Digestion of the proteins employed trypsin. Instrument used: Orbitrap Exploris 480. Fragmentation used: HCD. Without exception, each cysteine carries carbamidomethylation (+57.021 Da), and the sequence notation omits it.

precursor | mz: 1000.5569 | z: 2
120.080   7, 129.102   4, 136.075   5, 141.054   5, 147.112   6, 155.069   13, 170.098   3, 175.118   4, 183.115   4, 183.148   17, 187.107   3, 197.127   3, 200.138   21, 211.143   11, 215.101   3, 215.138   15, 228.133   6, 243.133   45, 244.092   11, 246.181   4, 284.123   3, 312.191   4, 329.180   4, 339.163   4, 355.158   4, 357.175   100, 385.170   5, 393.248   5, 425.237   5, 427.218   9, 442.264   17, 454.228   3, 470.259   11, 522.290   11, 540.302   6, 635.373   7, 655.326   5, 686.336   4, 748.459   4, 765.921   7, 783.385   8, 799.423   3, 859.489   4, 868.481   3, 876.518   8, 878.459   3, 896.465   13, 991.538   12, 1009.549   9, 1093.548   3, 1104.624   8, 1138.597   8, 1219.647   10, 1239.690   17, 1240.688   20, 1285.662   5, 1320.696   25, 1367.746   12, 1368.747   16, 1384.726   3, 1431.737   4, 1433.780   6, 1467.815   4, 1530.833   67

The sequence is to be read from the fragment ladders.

For the precursor at m/z 1000.5569 in charge state 2+, the neutral mass is 1999.099 Da.

y-ion ladder, read starting at the C-terminus, from H2O plus a proton (19.018):
y1 147.112: +128.094 = K
y2 246.181: +99.069 = V
y3 393.248: +147.067 = F
y4 522.290: +129.042 = E
y5 635.373: +113.083 = L/I
y6 748.459: +113.086 = L/I
y7 876.518: +128.059 = Q
y8 991.538: +115.020 = D
y9 1104.624: +113.086 = L/I
y10 1219.647: +115.023 = D
y11 1320.696: +101.049 = T
y12 1433.780: +113.084 = L/I
y13 1530.833: +97.053 = P
Going from the last y ion to the whole peptide (MH+): 469.27 = a gap, left open

For the b series, read from the N-terminus and start from a proton (1.007):
b2 243.133: +242.126 = a gap (could be E + L/I, or K + N, in either order)
b3 357.175: +114.042 = N
b4 470.259: +113.084 = L/I
b(n) 896.465: +426.206 = a gap, left open
b(n) 1009.549: +113.084 = L/I

Sequence with mass gaps: <gap 242.126>NLPLTDLDQLLEFVK. Read L as L or I.

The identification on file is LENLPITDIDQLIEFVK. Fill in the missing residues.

LE weighs 242.127, for the gap of 242.126.
The whole peptide comes to 1999.088 Da, against 1999.099 measured.

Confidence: very strong, 99%
Matched peaks: 357.18 b3, 1530.83 y13, 243.13 b2, 1320.70 y11, 200.14 internal-NL-CO, 183.15 internal-LP-CO, 442.26 a4, 215.14 a2, 896.47 b8, 991.54 y8, 470.26 b4, 522.29 y4, 211.14 internal-LP, 244.09 internal-EN, 1219.65 y10, 1009.55 b9, 427.22 internal-PITD, 876.52 y7, 1104.62 y9, 635.37 y5, 120.08 F immonium, 765.92 y13^2, 1433.78 y12, 147.11 y1, 228.13 internal-NL, 540.30 internal-PITDI, 393.25 y3, 655.33 internal-PITDID, 129.10 y1-H2O, 339.16 b3-H2O, 246.18 y2, 859.49 y7-NH3, 312.19 internal-PIT, 748.46 y6, 329.18 a3, 454.23 internal-ENLP, 878.46 b8-H2O